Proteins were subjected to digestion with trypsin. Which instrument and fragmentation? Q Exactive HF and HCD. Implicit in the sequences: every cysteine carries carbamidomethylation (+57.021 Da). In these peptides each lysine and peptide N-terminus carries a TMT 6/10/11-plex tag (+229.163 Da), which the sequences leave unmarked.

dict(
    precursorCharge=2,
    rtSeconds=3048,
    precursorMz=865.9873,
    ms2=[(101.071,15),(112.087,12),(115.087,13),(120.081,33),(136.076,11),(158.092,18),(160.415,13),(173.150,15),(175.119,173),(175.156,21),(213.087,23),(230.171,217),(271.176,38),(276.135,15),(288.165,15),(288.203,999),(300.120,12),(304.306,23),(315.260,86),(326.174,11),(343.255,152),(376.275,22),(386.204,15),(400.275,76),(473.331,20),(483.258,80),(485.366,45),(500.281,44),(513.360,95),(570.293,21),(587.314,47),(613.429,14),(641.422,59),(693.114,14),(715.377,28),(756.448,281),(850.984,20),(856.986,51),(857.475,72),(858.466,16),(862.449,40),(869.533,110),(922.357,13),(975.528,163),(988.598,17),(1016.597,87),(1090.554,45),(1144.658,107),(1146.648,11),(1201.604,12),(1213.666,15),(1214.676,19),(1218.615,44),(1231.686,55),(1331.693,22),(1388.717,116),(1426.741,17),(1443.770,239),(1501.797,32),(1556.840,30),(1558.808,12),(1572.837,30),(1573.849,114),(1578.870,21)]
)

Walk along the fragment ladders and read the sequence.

Taking the precursor at m/z 865.9873 with its charge of 2+, we get a neutral mass of 1729.960 Da.

y-ion series, C-terminus onward, starting at 19.018 (water plus a proton):
y1 175.119: +156.101 = R
y2 288.203: +113.084 = L/I
y4 500.281: +212.078 = tentatively D + P, order unknown
y5 587.314: +87.033 = S
y6 715.377: +128.063 = Q
y7 862.449: +147.072 = F
y8 975.528: +113.079 = L/I
y9 1090.554: +115.026 = D
y10 1218.615: +128.061 = Q
y11 1331.693: +113.078 = L/I
y12 1388.717: +57.024 = G
End of the y ladder to MH+: 342.25 = L/I with the terminal +229.16

b ions in order from the N-terminus, measured from a proton (1.007):
b1 343.255: +342.248 = L/I with the terminal +229.16
b2 400.275: +57.020 = G
b3 513.360: +113.085 = L/I
b4 641.422: +128.062 = Q
b5 756.448: +115.026 = D
b6 869.533: +113.085 = L/I
b7 1016.597: +147.064 = F
b8 1144.658: +128.061 = Q
b9 1231.686: +87.028 = S
b11 1443.770: +212.084 = tentatively D + P, order unknown
b12 1556.840: +113.070 = L/I
Subtracting water and the last b ion from MH+: 156.12 = R

Result: LGLQDLFQS{212.084}LR, incomplete where a mass is shown. I and L are not distinguished.

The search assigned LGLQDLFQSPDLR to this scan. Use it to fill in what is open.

212.084 Da is PD, whose residues add up to 212.080.
Peptide mass: 1729.957 Da (calculated).

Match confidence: firm
Fragment assignments:
  101.071 imm Q
  112.087 imm R-NH3
  120.081 imm F
  158.092 y1-NH3
  175.119 y1
  213.087 int(PD)
  230.171 cleaved tag
  271.176 y2-NH3
  276.135 int(FQ)
  288.203 y2
  300.120 int(SPD)
  315.260 a1
  326.174 int(PDL)
  343.255 b1
  386.204 y3-NH3
  400.275 b2
  483.258 y4-NH3
  485.366 a3
  500.281 y4
  513.360 b3
  570.293 y5-NH3
  587.314 y5
  641.422 b4
  715.377 y6
  756.448 b5
  856.986 p-H2O 2+
  857.475 p-NH3 2+
  862.449 y7
  869.533 b6
  975.528 y8
  988.598 a7
  1016.597 b7
  1090.554 y9
  1144.658 b8
  1213.666 b9-H2O
  1214.676 b9-NH3
  1218.615 y10
  1231.686 b9
  1331.693 y11
  1388.717 y12
  1426.741 b11-NH3
  1443.770 b11
  1556.840 b12